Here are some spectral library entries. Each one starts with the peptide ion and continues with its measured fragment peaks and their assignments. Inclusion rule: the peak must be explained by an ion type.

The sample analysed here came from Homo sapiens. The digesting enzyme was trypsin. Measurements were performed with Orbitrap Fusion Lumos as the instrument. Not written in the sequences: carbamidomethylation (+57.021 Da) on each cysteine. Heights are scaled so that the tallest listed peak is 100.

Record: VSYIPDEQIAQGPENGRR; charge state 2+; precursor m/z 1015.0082
(112.09, 3.2)(imm R-NH3)  (136.08, 29.3)(imm Y)
(175.12, 16.2)(y1)  (187.11, 2.3)(b2)
(332.16, 45.5)(b3-H2O)  (342.13, 5.5)(int. PDE)
(350.17, 22.8)(b3)  (364.19, 2.6)(int. SYI)
(435.26, 9.9)(a4)  (463.26, 4.0)(b4)
(470.19, 9.7)(int. PDEQ)  (485.26, 3.3)(y4-NH3)
(502.29, 11.4)(y4)  (583.28, 5.0)(int. PDEQI)
(604.81, 2.6)(y11-NH3(2+))  (605.31, 3.3)(y11-NH3(2+) M+1)
(613.33, 16.2)(y11(2+))  (654.31, 4.0)(int. PDEQIA)
(668.84, 7.6)(y12-H2O(2+))  (669.34, 8.8)(y12-NH3(2+))
(677.85, 100.0)(y12(2+))  (711.36, 3.1)(y6-NH3)
(726.86, 2.4)(y13-NH3(2+))  (768.38, 7.0)(y7-NH3)
(774.88, 2.5)(y14-H2O(2+))  (775.38, 9.7)(y14-NH3(2+))
(783.89, 27.2)(y14(2+))  (785.41, 6.2)(y7)
(831.92, 2.9)(y15-NH3(2+))  (832.43, 3.5)(y15-NH3(2+) M+1)
(840.43, 5.9)(y15(2+))  (896.44, 5.6)(y8-NH3)
(921.96, 4.6)(y16(2+))  (965.48, 2.8)(y17(2+))
(967.48, 12.7)(y9-NH3)  (984.50, 3.9)(y9)
(1006.01, 15.4)(p-H2O(2+))  (1006.51, 36.3)(p-NH3(2+))
(1080.57, 3.2)(y10-NH3)  (1097.59, 2.9)(y10)
(1098.59, 3.2)(y10 M+1)  (1208.62, 3.1)(y11-NH3)
(1337.66, 5.1)(y12-NH3)  (1354.69, 3.0)(y12)
(1549.74, 29.2)(y14-NH3)  (1566.76, 14.4)(y14)
Posterior probability: 0.99

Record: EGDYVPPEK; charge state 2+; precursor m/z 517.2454
(102.06, 2.6)(a1)  (129.10, 1.6)(y1-H2O)
(136.08, 34.9)(imm Y)  (147.11, 2.2)(y1)
(169.06, 4.3)(b2-H2O)  (187.07, 1.1)(b2)
(197.13, 2.3)(int. VP)  (227.10, 2.0)(int. PE)
(235.14, 3.1)(int. YV-CO)  (251.10, 3.6)(int. DY-CO)
(258.15, 1.6)(y2-H2O)  (263.14, 1.4)(int. YV)
(276.16, 2.0)(y2)  (279.10, 1.7)(int. DY)
(284.09, 7.1)(b3-H2O)  (302.10, 4.6)(b3)
(324.16, 3.4)(int. PPE)  (336.12, 1.4)(int. GDY)
(355.20, 1.5)(y3-H2O)  (373.21, 14.8)(y3)
(435.19, 1.3)(int. GDYV)  (447.15, 10.8)(b4-H2O)
(452.25, 4.9)(y4-H2O)  (470.26, 100.0)(y4)
(569.33, 11.5)(y5)  (732.40, 2.7)(y6)
(847.42, 2.5)(y7)  (904.43, 2.0)(y8)
Posterior probability: 0.99